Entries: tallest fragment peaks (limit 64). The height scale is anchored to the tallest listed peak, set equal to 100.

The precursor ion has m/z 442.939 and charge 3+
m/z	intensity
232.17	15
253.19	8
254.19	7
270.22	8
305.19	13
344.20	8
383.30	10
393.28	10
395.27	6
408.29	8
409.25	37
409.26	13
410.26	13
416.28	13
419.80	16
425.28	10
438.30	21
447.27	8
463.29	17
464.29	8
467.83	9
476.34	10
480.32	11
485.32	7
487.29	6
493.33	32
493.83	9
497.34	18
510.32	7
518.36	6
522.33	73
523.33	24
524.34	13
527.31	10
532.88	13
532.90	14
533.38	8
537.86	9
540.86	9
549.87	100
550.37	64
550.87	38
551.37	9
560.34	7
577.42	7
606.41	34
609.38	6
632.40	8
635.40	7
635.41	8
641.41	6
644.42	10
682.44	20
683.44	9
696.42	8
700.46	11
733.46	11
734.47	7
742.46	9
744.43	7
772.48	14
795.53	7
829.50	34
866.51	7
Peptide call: NLYPRKGRIIP - 0.99
Molecular formula: C61H103N19O14
Bonds covered: 6 of 10
Protein match: Dihydropyrimidinase-related protein 5 (DPYSL5, Q9BPU6)
Location: 386-396
Specificity: one end was not made by the enzyme
Order not shown by the fragments: N1-R5
Ion assignments: y_4-H2O = 480.32 | b_8^2 = 493.33 | b_9^2 = 549.87 | b_10^2 = 606.41 | b_5 = 644.42 | b_6 = 772.48 | b_7 = 829.50

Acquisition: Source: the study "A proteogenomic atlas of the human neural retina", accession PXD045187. The sample originates from Homo sapiens. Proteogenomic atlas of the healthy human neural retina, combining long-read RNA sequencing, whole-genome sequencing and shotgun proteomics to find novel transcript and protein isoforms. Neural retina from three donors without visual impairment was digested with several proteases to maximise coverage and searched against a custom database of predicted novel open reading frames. Digestion enzyme: chymotrypsin. The data come from timsTOF Pro 2. The fragment scans are low resolution (about ±0.5 m/z).